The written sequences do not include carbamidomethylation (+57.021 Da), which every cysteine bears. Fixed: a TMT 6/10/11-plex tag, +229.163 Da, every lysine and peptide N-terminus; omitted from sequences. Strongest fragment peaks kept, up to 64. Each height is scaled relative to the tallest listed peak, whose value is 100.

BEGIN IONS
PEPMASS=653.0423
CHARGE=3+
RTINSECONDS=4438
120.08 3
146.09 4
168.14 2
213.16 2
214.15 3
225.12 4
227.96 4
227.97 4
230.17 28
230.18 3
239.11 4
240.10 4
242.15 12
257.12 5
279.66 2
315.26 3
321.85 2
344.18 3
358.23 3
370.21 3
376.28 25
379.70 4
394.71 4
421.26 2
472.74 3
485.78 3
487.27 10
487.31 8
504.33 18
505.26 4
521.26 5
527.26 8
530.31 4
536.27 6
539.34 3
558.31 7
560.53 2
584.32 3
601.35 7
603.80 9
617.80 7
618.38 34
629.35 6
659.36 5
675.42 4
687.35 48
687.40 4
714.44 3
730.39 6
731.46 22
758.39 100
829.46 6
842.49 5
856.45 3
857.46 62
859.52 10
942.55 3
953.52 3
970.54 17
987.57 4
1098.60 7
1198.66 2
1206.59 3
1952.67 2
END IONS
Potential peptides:
1. QEAEAVLQQLNQK: very strong, 99%
Chemical formula: C79[13C]8H147N21[15N]2O27
Error: +0.2 ppm
Cleavages seen: 12 of 12
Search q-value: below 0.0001
Protein match: Elongation factor 1-gamma (eEF1gamma, Q9NJH0)
Residues: 129-141
Neutral mass: 1956.105 Da
Order not fixed by the main ion series: none
Peak labels: 376.28 = y1, 504.33 = y2, 618.38 = y3, 731.46 = y4, 859.52 = y5, 987.57 = y6, 358.23 = b1, 487.27 = b2, 558.31 = b3, 687.35 = b4, 758.39 = b5, 857.46 = b6, 970.54 = b7, 1098.60 = b8, 487.31 = y2-NH3, 601.35 = y3-NH3, 714.44 = y4-NH3, 842.49 = y5-NH3, 485.78 = y6-NH3^2, 530.31 = a3, 659.36 = a4, 730.39 = a5, 829.46 = a6, 213.16 = internal VL, 214.15 = internal LQ-CO, 242.15 = internal LQ, 257.12 = internal QQ, 370.21 = internal LQQ, 230.17 = cleaved tag

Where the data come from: The sample was taken from Drosophila melanogaster. The sample: material: embryos; time: 18-24 h after egg laying; extract: anti-HA immunoprecipitation; mixed conditions: BRWD3-HA IP and Oregon-R control IP, 3 replicates each. Proteins were cut into peptides with trypsin. Fragmentation by HCD; spectra measured on Orbitrap Fusion.